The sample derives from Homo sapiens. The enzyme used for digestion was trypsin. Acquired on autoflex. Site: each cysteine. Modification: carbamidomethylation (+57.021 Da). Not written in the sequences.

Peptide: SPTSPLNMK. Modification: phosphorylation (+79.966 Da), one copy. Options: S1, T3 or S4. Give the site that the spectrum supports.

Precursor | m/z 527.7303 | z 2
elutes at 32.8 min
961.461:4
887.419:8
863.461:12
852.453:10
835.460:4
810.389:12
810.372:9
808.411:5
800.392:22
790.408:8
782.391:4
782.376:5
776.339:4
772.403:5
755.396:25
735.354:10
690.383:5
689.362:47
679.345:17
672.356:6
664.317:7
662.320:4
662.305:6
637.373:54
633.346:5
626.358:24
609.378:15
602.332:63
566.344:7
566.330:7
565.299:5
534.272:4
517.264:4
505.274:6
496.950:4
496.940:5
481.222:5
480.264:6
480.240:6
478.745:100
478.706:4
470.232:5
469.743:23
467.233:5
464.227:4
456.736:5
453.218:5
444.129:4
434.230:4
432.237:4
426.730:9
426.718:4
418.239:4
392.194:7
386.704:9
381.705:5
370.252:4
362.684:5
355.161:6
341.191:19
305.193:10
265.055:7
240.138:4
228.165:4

The site of modification is S1; the peptide is S[+79.9663]PTSPLNMK. b_2+ at 265.055 and y_7+ at 790.408 can be matched with the modification on S1, but not with it on T3. Fits S1, not S4: b_2+ at 265.055, y_6+ at 689.362 and y_7+ at 790.408.

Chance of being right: 0.99
Ions assigned: 265.055 (b_2+), 355.161 (b_4-H3PO4+), 386.704 (y_7-H2O++), 392.194 (y_3+), 478.745 (prec-H3PO4++), 505.274 (y_4+), 565.299 (b_6-H3PO4+), 602.332 (y_5+), 679.345 (b_7-H3PO4+), 689.362 (y_6+), 772.403 (y_7-H2O+), 790.408 (y_7+), 810.389 (b_8-H3PO4+)